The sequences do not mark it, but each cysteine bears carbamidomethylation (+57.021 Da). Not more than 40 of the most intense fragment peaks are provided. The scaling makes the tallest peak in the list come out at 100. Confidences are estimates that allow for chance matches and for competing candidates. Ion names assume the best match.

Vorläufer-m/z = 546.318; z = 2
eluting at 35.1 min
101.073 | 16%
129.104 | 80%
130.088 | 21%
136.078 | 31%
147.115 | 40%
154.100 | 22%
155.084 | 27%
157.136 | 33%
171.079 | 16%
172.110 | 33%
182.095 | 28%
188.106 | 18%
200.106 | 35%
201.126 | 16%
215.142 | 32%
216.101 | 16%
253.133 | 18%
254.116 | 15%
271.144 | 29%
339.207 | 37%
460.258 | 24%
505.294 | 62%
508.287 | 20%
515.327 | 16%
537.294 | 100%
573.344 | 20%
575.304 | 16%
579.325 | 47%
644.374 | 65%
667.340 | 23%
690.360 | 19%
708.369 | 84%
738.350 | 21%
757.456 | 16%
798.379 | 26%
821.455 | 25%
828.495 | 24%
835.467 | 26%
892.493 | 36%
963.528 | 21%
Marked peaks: 130.09 = y1-NH3+, 147.12 = y1+, 537.29 = precursor-H2O++, 575.30 = y5+, 835.47 = y7+, 963.53 = y8+
Proposed sequence: KQFLIGEEK
Conf.: 98%
Modifications: none | Theoretical neutral mass: 1090.6023 Da | Species: Carnobacterium maltaromaticum | Order not fixed by the main ion series: F3-L4, I5-E8

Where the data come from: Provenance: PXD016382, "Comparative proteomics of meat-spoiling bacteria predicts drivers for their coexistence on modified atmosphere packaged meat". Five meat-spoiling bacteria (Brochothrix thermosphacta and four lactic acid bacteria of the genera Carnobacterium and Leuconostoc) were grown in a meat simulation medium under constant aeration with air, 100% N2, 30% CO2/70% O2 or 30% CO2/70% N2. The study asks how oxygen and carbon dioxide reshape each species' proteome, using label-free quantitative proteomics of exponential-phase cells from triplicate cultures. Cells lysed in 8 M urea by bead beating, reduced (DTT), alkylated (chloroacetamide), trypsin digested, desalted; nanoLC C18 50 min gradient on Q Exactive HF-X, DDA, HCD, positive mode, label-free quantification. Sample details: material: bacterial cells; medium: meat simulation medium; time: exponential growth phase. The peptides result from digestion with trypsin. The measurements used Q Exactive HF-X as the mass spectrometer and HCD for fragmentation.